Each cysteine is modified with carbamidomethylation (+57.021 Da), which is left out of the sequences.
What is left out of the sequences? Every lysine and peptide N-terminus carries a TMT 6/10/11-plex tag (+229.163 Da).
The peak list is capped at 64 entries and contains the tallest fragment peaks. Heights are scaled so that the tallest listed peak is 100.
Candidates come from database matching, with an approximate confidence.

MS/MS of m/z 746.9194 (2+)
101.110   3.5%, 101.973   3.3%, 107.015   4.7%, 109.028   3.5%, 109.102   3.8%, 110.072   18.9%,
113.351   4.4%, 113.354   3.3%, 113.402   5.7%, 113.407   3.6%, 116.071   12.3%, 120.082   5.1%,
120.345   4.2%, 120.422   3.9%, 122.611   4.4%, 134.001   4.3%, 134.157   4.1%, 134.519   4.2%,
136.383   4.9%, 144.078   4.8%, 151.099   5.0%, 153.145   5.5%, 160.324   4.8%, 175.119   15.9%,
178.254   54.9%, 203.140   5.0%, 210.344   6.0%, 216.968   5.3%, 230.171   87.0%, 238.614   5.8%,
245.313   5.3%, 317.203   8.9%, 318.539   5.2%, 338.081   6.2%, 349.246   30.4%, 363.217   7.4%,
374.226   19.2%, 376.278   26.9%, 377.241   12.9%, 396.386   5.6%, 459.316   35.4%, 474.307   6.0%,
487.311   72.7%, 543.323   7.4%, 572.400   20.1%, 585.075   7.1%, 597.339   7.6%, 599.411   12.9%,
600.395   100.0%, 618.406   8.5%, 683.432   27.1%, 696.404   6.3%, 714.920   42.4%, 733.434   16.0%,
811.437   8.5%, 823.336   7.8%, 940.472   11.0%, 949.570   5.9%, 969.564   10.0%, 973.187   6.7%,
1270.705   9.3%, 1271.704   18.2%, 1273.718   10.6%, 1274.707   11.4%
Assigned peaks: 376.278 = y1; 618.406 = y3; 733.434 = y4; 969.564 = y6; 377.241 = b1; 600.395 = y3-H2O; 597.339 = b3-CH4SO; 696.404 = b4-CH4SO; 811.437 = b5-CH4SO; 940.472 = b6-CH4SO; 349.246 = a1; 714.920 = precursor-CH4SO^2+; 110.072 = immonium H; 120.082 = immonium F; 230.171 = whole tag
Rank 1: FM[+15.9949]HVDELK (0.98)
Modified residues: oxidation on M2
Elemental formula: C62[13C]8H111N13[15N]2O18S
Calculated mass: 1491.8161 Da
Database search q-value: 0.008
Species: Desulfitobacterium hafniense
Measured neutral mass: 1491.824 Da
Residues whose order the peaks leave open: H3-V4, E6-L7

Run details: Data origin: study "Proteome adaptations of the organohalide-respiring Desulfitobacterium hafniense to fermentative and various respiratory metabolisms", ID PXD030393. Origin (species): Desulfitobacterium hafniense DCB-2. Proteolytic enzyme: trypsin. Run on Orbitrap Fusion Lumos, fragmented with HCD.